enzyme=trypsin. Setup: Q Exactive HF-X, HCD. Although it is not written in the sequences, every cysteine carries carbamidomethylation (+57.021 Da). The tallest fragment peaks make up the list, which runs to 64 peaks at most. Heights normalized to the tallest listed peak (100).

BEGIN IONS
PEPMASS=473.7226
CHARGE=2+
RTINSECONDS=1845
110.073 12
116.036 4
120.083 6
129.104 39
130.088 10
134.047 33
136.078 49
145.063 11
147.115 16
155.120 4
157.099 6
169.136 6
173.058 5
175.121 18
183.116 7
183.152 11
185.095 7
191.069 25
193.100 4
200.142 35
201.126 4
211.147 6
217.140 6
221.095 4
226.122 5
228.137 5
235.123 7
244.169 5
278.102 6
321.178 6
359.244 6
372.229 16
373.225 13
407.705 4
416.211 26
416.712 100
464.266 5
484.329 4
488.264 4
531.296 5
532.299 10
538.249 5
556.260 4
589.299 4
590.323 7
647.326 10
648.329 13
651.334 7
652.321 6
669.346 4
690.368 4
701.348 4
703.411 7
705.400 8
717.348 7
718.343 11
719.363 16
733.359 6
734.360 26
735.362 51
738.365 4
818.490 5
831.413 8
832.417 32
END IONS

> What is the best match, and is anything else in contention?
1. YGPHTLSGD (confidence 99%)

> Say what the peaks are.
110.073 immonium H; 116.036 y1-H2O; 134.047 y1; 136.078 immonium Y; 173.058 y2-H2O; 191.069 y2; 193.100 a2; 221.095 b2; 278.102 y3; 538.249 b5-H2O; 556.260 b5; 651.334 b6-H2O; 669.346 b6; 738.365 b7-H2O

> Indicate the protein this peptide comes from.
Pyruvate dehydrogenase E1 component subunit alpha (pdhA, A0A2R8A0V9, Carnobacterium divergens), residues 270 to 278 (not unique: other genes encoding it, 1).

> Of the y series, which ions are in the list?
y1, y2 and y3.